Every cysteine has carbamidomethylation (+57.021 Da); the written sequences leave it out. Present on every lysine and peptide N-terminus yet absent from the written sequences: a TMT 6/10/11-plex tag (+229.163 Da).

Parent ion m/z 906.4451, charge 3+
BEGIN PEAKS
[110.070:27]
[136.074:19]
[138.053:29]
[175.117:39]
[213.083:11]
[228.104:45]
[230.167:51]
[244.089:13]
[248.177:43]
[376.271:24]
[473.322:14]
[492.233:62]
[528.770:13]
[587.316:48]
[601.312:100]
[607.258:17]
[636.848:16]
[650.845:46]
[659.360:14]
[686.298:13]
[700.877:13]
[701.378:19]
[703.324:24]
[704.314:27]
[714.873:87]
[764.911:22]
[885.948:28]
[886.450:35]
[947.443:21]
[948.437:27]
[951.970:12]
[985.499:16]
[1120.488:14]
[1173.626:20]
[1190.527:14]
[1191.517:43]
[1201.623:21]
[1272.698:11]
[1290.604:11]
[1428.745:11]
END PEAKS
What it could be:
1) EIRESTGAQVQVAGDMLPNSTER, probability 90%
Modified residues: only the fixed ones
Chemical formula: C109[13C]4H190N33[15N]O41S
Mass error: -19.1 ppm
Explained intensity: 55%
Backbone bonds with an ion: 8 of 22
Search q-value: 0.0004
Identified fragments:
175.12  y1
230.17  tag ion
244.09  int(AGD)
492.23  y4
528.77  b8-NH3++
601.31  b9++
650.85  b10++
686.30  y6-NH3
703.32  y6
714.87  b11++
885.95  b15++
886.45  b15++ isotope
947.44  y8
985.50  b7-NH3
1173.63  a9
1190.53  y11
1201.62  b9
1428.75  b11

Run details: The sample derives from Mus musculus. Conditions of this sample: run type: fraction series; material: striatum; mixed conditions: vehicle + L-dopa and sitagliptin + L-dopa; fraction: fraction 07. The protein sample was treated with trypsin for digestion. Mass spectrometer Orbitrap Exploris 240, fragmentation HCD.